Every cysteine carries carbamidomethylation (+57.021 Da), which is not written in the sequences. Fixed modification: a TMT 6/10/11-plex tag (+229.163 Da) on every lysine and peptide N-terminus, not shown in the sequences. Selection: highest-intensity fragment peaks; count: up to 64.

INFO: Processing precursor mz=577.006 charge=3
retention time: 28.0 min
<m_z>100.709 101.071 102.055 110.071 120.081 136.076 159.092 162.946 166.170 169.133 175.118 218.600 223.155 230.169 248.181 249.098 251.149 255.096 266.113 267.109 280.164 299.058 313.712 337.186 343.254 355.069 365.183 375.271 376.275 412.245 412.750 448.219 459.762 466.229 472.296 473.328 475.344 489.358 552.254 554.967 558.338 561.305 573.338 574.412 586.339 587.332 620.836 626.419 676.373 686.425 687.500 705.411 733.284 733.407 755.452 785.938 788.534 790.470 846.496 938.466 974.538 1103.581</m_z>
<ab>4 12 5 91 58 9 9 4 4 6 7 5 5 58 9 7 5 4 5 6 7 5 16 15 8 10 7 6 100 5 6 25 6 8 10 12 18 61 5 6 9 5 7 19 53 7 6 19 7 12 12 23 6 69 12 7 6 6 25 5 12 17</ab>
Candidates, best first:
#1 LENFIQEHLK: near certain
Modified residues: only the fixed ones; Elemental formula: C74[13C]8H131N17[15N]2O21; Share of listed intensity explained: 69%; Cleavages seen: 9 of 9; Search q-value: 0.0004; Precursor neutral mass: 1727.996 Da; Residues the ladder does not order: none
Peak identities:
| m/z | ion |
|---|---|
| 376.275 | y1+ |
| 110.071 | immonium H |
| 733.407 | b4+ |
| 489.358 | y2+ |
| 120.081 | immonium F |
| 230.169 | intact tag |
| 586.339 | b3+ |
| 846.496 | b5+ |
| 705.411 | a4+ |
| 626.419 | y3+ |
| 1103.581 | b7+ |
| 313.712 | y3++ |
| 755.452 | y4+ |
| 974.538 | b6+ |
| 101.071 | immonium Q |
| 472.296 | b2+ |
| 558.338 | a3+ |
| 343.254 | b1+ |
| 249.098 | internal EH-H2O |
| 620.836 | b8++ |
| 267.109 | internal EH |
| 102.055 | immonium E |
| 223.155 | internal HL-CO |
| 251.149 | internal HL |

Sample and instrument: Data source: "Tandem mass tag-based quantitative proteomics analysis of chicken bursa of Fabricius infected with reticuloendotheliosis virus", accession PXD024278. The sample originates from Gallus gallus. Conditions of this sample: strain: specific-pathogen-free chicken; material: bursa of Fabricius; fraction: 5. Proteins were digested with trypsin. MS instrument: Q Exactive Plus | fragmentation: HCD.